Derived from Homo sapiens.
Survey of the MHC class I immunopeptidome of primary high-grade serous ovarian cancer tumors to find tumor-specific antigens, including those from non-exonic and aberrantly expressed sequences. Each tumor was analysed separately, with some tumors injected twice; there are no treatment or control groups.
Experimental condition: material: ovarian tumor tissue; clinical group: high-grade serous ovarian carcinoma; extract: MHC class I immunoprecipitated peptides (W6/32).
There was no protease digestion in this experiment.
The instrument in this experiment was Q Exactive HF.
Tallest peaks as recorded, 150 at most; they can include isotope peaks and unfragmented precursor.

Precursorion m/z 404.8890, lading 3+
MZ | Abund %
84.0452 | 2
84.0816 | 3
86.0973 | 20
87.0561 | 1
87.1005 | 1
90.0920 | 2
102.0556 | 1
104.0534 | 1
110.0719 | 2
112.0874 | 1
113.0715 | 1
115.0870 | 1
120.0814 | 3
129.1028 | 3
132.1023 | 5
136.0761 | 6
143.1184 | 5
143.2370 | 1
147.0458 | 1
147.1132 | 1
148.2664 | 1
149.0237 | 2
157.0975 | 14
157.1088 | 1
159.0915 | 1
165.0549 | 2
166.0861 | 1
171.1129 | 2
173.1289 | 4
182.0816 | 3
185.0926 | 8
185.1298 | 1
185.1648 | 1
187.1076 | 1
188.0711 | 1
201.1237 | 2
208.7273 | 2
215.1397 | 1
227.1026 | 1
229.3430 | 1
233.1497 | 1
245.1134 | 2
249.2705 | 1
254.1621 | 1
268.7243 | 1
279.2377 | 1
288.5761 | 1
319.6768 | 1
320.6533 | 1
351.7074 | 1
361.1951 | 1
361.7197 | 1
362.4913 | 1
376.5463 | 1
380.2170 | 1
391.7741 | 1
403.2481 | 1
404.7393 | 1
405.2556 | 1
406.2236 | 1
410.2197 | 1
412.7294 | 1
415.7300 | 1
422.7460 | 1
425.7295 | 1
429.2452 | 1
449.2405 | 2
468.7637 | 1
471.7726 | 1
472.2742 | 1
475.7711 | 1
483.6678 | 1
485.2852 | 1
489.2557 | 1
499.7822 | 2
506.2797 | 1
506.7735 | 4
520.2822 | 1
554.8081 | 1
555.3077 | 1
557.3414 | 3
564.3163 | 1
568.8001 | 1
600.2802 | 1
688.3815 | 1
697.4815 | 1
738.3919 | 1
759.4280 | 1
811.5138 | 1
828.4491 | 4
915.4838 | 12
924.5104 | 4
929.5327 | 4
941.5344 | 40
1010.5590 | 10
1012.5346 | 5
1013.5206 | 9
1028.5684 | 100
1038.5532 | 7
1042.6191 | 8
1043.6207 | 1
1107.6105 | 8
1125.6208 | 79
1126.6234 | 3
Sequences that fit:
1) SPSPRMPRATL | near certain
Modifications: none; Chemical formula: C51H89N17O15S; Calculated monoisotopic mass: 1211.6445 Da; Precursor mass error: +0.6 ppm; Intensity explained: 69%; Backbone bonds with an ion: 8 of 10; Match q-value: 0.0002; Species: Homo sapiens
Peak identities: Imm-L/I = 86.0973, Imm-L/I M+1 = 87.1005, Imm-M = 104.0534, Imm-R-17 = 112.0874, y1 = 132.1023, a2 = 157.0975, b2 = 185.0926, y2-18 = 215.1397, y2 = 233.1497, int(PR) = 254.1621, y7^2 = 422.7460, y9-17^2 = 506.2797, y5 = 557.3414, y6 = 688.3815, y8-17 = 924.5104, y8 = 941.5344, y9-18 = 1010.5590, y9 = 1028.5684, y10-18 = 1107.6105, y10 = 1125.6208, y10 M+1 = 1126.6234